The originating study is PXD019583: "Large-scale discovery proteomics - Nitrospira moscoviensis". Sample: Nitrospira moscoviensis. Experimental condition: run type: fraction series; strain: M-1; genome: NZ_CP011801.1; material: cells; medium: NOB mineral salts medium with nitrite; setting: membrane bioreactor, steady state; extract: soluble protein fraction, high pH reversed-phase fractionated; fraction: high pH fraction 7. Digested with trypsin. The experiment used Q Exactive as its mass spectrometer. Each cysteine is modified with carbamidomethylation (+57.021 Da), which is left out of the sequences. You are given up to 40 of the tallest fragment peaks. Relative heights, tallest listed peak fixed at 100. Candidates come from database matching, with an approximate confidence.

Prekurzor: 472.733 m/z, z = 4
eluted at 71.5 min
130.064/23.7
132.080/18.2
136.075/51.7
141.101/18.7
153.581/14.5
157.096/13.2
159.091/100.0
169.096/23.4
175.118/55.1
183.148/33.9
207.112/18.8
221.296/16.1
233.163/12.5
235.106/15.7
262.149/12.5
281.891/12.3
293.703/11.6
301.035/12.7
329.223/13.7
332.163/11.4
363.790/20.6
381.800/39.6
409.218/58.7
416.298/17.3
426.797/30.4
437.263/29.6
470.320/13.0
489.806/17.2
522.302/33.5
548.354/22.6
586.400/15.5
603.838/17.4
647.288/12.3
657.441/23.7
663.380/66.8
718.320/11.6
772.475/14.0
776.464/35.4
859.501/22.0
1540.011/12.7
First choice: ASDVHHAIDAYWLFSR - 0.90
Share of listed intensity explained: 33%; Cleavages seen: 6 of 15; From protein: 4-hydroxy-3-methylbut-2-en-1-yl diphosphate synthase (flavodoxin) (ispG, A0A0K2G879); Position in protein: 177-192; Species: Nitrospira moscoviensis; Precursor neutral mass: 1886.903 Da; Residues whose order the peaks leave open: A1-H6, I8-W12
Marked peaks: {"159.091": "W immonium", "409.218": "y3", "175.118": "y1", "136.075": "Y immonium", "522.302": "y4", "262.149": "y2", "647.288": "b6", "718.320": "b7"}
Probably co-isolated: LPSFLSDAGILKR, charge 3, m/z 472.94; its peaks: y3 416.298, y5 586.400, y6 657.441, y8 859.501